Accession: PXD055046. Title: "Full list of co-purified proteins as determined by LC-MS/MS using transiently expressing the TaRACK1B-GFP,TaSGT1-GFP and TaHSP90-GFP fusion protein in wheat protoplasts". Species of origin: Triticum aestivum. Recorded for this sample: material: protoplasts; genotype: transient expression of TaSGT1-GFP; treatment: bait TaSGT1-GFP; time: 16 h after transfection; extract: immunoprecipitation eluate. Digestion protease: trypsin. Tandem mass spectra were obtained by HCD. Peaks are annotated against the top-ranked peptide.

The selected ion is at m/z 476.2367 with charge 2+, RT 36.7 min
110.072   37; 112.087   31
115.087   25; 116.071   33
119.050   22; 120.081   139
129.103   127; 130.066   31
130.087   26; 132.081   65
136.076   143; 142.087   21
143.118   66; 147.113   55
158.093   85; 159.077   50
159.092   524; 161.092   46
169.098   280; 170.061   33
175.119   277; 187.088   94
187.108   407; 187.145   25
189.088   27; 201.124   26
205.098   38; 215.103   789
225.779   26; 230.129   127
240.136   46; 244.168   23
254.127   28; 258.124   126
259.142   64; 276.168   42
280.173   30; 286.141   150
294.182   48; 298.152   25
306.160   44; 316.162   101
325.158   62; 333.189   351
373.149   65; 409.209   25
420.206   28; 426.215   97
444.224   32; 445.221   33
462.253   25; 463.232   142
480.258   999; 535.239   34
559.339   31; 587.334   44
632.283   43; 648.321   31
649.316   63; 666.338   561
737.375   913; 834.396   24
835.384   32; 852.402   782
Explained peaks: 112.087 (R-NH3 immonium); 120.081 (F immonium); 158.093 (y1-NH3); 159.077 (int GT); 159.092 (W immonium); 175.119 (y1); 187.108 (a2); 205.098 (int FG); 215.103 (b2); 230.129 (int AW-CO); 258.124 (int AW); 259.142 (y2-NH3); 276.168 (y2); 286.141 (b3); 316.162 (y3-NH3); 325.158 (y5-NH3^2); 333.189 (y3); 373.149 (int DAW); 463.232 (y4-NH3); 480.258 (y4); 648.321 (y5-H2O); 649.316 (y5-NH3); 666.338 (y5); 737.375 (y6); 834.396 (y7-H2O); 852.402 (y7)
Proposed peptide: VDAWFGTR
Match probability: 99%
Elemental formula: C44H62N12O12
Monoisotopic mass: 950.4610 Da
Matched intensity: 79%
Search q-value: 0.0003